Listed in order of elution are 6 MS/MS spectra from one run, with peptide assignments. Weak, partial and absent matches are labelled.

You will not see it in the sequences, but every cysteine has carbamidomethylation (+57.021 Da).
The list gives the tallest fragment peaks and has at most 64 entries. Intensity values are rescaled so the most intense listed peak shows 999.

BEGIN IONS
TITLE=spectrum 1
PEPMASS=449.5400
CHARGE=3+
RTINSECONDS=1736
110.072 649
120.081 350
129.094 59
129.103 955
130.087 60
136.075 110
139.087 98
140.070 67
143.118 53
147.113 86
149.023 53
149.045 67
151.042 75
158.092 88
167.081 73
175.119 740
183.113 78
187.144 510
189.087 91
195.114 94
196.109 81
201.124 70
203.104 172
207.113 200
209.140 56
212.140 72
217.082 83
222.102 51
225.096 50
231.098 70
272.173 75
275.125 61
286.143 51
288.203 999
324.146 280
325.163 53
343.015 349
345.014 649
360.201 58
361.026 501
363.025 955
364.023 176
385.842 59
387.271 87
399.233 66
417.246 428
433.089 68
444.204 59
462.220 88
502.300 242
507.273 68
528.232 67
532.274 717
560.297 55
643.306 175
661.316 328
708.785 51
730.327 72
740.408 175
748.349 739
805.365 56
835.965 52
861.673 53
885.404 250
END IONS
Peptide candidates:
* M[+15.9949]KWHSEDEIR [90%]
Peak labels: imm(H) = 110.07, y1-NH3 = 158.09, y1 = 175.12, internal-SE-CO = 189.09, b2-CH4SO = 212.14, internal-SE = 217.08, y2 = 288.20, internal-WH = 324.15, y3-H2O = 399.23, y3 = 417.25, b3-H2O = 444.20, b3 = 462.22, y4 = 532.27, y5-H2O = 643.31, y5 = 661.32, y6 = 748.35, y7 = 885.40

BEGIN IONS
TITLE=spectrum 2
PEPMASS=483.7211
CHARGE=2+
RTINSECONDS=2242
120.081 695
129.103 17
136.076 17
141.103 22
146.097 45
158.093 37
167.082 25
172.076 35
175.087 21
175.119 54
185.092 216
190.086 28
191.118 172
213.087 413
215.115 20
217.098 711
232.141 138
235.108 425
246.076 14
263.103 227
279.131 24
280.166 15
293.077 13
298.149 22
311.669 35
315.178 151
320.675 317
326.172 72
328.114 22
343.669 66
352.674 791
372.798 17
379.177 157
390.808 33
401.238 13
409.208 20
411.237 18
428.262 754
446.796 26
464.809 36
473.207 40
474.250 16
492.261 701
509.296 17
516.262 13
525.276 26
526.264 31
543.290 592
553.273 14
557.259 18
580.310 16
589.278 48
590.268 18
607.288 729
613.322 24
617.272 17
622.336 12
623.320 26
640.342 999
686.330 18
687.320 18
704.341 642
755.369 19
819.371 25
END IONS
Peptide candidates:
* FDPDLM[+15.9949]GR [99%]
Peak labels: imm(F) = 120.08, y1-NH3 = 158.09, y1 = 175.12, internal-DP-CO = 185.09, internal-DP = 213.09, y2-NH3 = 215.12, y2 = 232.14, a2 = 235.11, b2 = 263.10, y3-CH4SO = 315.18, y6-CH4SO 2+ = 320.68, internal-PDL = 326.17, internal-DPD = 328.11, y6-H2O 2+ = 343.67, y6 2+ = 352.67, y3 = 379.18, y4-CH4SO = 428.26, internal-PDLM[+15.9949] = 473.21, y4-H2O = 474.25, y4 = 492.26, y5-CH4SO = 543.29, y5-H2O = 589.28, y5 = 607.29, y6-CH4SO = 640.34, y6-H2O = 686.33, y6-NH3 = 687.32, y6 = 704.34, y7-CH4SO = 755.37, y7 = 819.37

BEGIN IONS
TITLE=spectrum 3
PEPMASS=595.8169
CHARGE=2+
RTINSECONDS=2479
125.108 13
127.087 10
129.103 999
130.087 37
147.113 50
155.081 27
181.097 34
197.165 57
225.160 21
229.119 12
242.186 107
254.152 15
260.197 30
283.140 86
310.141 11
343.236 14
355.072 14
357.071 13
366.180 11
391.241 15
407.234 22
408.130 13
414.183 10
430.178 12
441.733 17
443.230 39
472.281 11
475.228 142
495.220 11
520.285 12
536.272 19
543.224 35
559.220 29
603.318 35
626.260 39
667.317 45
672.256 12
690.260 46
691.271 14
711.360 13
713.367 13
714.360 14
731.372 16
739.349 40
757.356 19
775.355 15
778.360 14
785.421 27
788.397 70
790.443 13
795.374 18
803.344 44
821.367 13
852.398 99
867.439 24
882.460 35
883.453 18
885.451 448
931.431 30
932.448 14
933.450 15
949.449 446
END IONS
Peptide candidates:
* LKPGQMEM[+15.9949]LK [70%]
* LKPGQM[+15.9949]EMLK [25%]
The peaks do not settle the modification site.
Peak labels for the leading candidate: y1-H2O = 129.10, y1-NH3 = 130.09, y1 = 147.11, b2-NH3 = 225.16, b2 = 242.19, b5-NH3 2+ = 254.15, y2 = 260.20, internal-PGQ = 283.14, y3-CH4SO = 343.24, y3 = 407.23, internal-PGQM = 414.18, y8-CH4SO 2+ = 443.23, y8 2+ = 475.23, y4 = 536.27, internal-PGQME = 543.22, y5-CH4SO = 603.32, y5 = 667.32, internal-PGQMEM[+15.9949] = 690.26, y6-CH4SO = 731.37, y7-CH4SO = 788.40, y6 = 795.37, y7 = 852.40, b8-CH4SO = 867.44, y8-CH4SO = 885.45, b8 = 931.43, y8 = 949.45

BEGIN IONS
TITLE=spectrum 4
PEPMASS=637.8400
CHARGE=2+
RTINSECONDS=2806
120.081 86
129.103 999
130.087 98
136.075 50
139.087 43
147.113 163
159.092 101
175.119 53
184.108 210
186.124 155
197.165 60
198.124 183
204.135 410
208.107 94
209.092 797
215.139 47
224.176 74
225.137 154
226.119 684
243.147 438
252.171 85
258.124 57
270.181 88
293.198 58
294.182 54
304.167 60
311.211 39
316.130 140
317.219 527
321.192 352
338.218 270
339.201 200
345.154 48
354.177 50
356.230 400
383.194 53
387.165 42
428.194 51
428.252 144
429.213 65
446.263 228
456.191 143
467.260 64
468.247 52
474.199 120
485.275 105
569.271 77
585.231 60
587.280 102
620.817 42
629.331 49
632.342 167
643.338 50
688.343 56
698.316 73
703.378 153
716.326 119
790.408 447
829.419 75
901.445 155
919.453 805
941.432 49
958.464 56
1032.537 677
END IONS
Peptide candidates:
* NKLESAWELGK [99%]
Peak labels: y1-H2O = 129.10, y1-NH3 = 130.09, y1 = 147.11, imm(W) = 159.09, y2-H2O = 186.12, y2 = 204.14, b2-H2O = 225.14, b2-NH3 = 226.12, b2 = 243.15, internal-AW = 258.12, internal-WE = 316.13, y3 = 317.22, b3-H2O = 338.22, b3-NH3 = 339.20, internal-SAW = 345.15, b3 = 356.23, internal-AWE = 387.17, y4-H2O = 428.25, internal-WEL = 429.21, y4 = 446.26, b4-H2O = 467.26, b4-NH3 = 468.25, internal-ESAW = 474.20, b4 = 485.28, precursor-NH3 2+ = 629.33, y5 = 632.34, b6 = 643.34, y6 = 703.38, y7 = 790.41, b7 = 829.42, y8-H2O = 901.45, y8 = 919.45, b8-NH3 = 941.43, b8 = 958.46, y9 = 1032.54

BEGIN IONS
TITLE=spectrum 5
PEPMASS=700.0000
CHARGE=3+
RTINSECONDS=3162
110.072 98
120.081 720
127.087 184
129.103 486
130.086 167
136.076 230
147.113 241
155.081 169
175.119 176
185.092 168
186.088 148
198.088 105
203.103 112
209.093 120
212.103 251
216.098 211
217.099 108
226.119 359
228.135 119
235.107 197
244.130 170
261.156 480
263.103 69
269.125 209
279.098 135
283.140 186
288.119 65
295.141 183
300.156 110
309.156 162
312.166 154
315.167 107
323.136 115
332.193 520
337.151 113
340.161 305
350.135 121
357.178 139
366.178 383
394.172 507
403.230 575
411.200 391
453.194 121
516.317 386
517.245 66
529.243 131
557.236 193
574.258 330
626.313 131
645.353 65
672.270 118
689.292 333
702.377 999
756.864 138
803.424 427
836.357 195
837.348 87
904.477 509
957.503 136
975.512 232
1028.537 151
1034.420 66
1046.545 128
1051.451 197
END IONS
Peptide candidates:
* GPNAAYDFSQAATTGELAANK selected as M+1 [90%]
Peak labels: imm(F) = 120.08, a2 = 127.09, y1-H2O = 129.10, y1-NH3 = 130.09, imm(Y) = 136.08, y1 = 147.11, b2 = 155.08, internal-TT-H2O = 185.09, internal-NA = 186.09, internal-SQ-H2O = 198.09, internal-TT = 203.10, internal-PN = 212.10, internal-SQ = 216.10, internal-AY = 235.11, y2-NH3 = 244.13, y2 = 261.16, internal-DF = 263.10, b3 = 269.13, internal-YD = 279.10, internal-PNA = 283.14, internal-TGE = 288.12, internal-GEL = 300.16, a4 = 312.17, y3-NH3 = 315.17, b4-NH3 = 323.14, y3 = 332.19, b4 = 340.16, internal-AYD = 350.14, b5-NH3 = 394.17, y4 = 403.23, b5 = 411.20, y5 = 516.32, internal-PNAAY = 517.25, b6-NH3 = 557.24, b6 = 574.26, y6 = 645.35, b7-NH3 = 672.27, b7 = 689.29, y7 = 702.38, y8 = 803.42, b8 = 836.36, y9 = 904.48, y10-H2O = 957.50, y10 = 975.51, y11-H2O = 1028.54, b10-NH3 = 1034.42, y11 = 1046.55, b10 = 1051.45

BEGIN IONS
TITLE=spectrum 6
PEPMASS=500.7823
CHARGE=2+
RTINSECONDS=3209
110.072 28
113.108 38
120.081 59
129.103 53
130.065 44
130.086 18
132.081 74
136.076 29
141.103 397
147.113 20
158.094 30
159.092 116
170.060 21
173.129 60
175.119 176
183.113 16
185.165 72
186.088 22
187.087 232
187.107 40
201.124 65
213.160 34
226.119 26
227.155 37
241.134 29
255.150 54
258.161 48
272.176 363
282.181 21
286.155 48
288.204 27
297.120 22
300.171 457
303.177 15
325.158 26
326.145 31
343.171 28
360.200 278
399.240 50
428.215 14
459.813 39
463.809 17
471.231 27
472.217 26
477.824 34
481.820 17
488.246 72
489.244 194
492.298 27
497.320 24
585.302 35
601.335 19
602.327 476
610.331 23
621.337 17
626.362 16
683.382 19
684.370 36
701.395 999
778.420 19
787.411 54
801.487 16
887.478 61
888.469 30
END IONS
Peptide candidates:
* LWVLEGQR [99%]
Peak labels: y1-NH3 = 158.09, imm(W) = 159.09, y1 = 175.12, internal-VL-CO = 185.17, internal-GQ = 186.09, internal-VL = 213.16, a2 = 272.18, y2-NH3 = 286.16, b2 = 300.17, y2 = 303.18, y3-NH3 = 343.17, y3 = 360.20, b3 = 399.24, internal-LEGQ = 428.22, y4-H2O = 471.23, y4-NH3 = 472.22, y4 = 489.24, y5-NH3 = 585.30, y5 = 602.33, y6-H2O = 683.38, y6-NH3 = 684.37, y6 = 701.40, y7 = 887.48

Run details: Source species: Homo sapiens. Proteolysis was carried out with trypsin. Fragmentation method: HCD.